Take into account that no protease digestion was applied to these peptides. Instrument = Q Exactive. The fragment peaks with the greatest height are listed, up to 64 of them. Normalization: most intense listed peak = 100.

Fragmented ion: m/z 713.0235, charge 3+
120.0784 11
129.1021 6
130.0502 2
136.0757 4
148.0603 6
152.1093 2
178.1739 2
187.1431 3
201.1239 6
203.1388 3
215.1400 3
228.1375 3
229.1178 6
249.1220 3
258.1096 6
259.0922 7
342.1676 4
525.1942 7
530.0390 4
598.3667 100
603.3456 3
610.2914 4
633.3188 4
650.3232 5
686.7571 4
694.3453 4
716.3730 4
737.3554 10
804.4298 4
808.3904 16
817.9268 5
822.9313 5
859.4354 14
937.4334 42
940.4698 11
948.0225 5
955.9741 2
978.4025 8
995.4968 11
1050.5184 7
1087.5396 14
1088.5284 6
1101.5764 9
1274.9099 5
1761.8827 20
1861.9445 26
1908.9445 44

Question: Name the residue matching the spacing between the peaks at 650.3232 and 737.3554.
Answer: The distance between the peaks is 87.0322, which fits the residue mass of serine (S), 87.0320.

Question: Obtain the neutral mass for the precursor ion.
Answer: The calculation (m/z − 1.00728) × 3 returns 2136.049 Da.

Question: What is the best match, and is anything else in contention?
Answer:
1. LDPEREVTFLEASRFAQE | very high

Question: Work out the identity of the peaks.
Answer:
148.0603  y1
650.3232  y5
737.3554  y6
808.3904  y7
937.4334  y8
1050.5184  y9
1908.9445  y16
229.1178  b2
940.4698  b8
1087.5396  b9
1861.9445  b16
995.4968  b17^2+
130.0502  y1-H2O
258.1096  y2-H2O
259.0922  y2-NH3
201.1239  a2
249.1220  int TF
120.0784  immonium F

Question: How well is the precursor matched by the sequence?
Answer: From the calculated m/z, 713.0235, an error of 0.0 ppm follows.